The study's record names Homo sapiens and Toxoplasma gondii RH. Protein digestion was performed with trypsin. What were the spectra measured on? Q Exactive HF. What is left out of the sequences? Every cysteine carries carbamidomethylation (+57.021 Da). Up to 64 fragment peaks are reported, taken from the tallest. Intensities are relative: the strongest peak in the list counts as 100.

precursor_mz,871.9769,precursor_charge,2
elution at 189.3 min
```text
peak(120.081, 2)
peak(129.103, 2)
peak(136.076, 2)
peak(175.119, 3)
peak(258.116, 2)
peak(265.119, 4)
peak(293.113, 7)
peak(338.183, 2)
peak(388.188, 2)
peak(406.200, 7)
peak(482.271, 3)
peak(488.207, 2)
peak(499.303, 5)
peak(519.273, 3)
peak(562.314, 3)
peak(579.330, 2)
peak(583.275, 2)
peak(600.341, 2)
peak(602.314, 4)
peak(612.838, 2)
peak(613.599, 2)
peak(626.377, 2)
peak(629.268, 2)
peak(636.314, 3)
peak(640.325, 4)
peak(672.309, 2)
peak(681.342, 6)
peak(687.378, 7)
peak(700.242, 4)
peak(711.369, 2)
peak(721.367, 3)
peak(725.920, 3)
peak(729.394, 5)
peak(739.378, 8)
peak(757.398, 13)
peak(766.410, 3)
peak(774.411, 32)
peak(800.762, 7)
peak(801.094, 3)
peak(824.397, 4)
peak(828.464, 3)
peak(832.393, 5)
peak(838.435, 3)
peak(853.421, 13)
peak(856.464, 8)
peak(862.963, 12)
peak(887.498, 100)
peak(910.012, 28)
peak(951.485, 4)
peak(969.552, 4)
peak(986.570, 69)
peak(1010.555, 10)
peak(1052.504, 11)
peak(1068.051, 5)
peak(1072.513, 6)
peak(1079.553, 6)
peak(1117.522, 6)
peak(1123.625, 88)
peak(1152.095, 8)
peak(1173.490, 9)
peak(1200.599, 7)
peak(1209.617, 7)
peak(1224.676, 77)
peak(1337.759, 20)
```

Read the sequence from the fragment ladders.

The precursor has m/z 871.9769 and charge 2+, which gives a neutral mass of 1741.939 Da.

y series, C-terminal end first, starting from the mass of water plus a proton (19.018):
y1 175.119: +156.101 = R
y? 499.303: +324.184 = an open gap
y? 600.341: +101.038 = T
y? 687.378: +87.037 = S
y? 774.411: +87.033 = S
y? 887.498: +113.087 = L/I
y? 986.570: +99.072 = V
y? 1123.625: +137.055 = H
y? 1224.676: +101.051 = T
y? 1337.759: +113.083 = L/I
Subtracting the last y ion from MH+: 405.19 = an open gap

b ions read from the N-terminal end; the starting point is a proton (1.007):
b2 293.113: +292.106 = a mass that would fit E + Y
b3 406.200: +113.087 = L/I
b4 519.273: +113.073 = L/I
b6 757.398: +238.125 = a mass that would fit H + T
b7 856.464: +99.066 = V
b8 969.552: +113.088 = L/I

From these steps alone: [gap 292.106]LLTHVLSST[gap 324.184]R. Leu and Ile weigh the same, so both are written L.

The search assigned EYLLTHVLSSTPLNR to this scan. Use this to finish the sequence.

292.106: EY, 292.106 by calculation
324.184: PLN, 324.180 by calculation
Whole peptide: calculated 1741.936 Da, measured 1741.939.

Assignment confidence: confident
Peak identities: [(175.119, "y1"), (499.303, "y4"), (600.341, "y5"), (687.378, "y6"), (774.411, "y7"), (887.498, "y8"), (986.570, "y9"), (1123.625, "y10"), (562.314, "y10^2"), (1224.676, "y11"), (612.838, "y11^2"), (1337.759, "y12"), (725.920, "y13^2"), (293.113, "b2"), (406.200, "b3"), (519.273, "b4"), (757.398, "b6"), (856.464, "b7"), (969.552, "b8"), (482.271, "y4-NH3"), (388.188, "b3-H2O"), (602.314, "b5-H2O"), (739.378, "b6-H2O"), (838.435, "b7-H2O"), (265.119, "a2"), (729.394, "a6"), (828.464, "a7"), (862.963, "p-H2O^2"), (338.183, "int(THV)"), (136.076, "imm. Y")]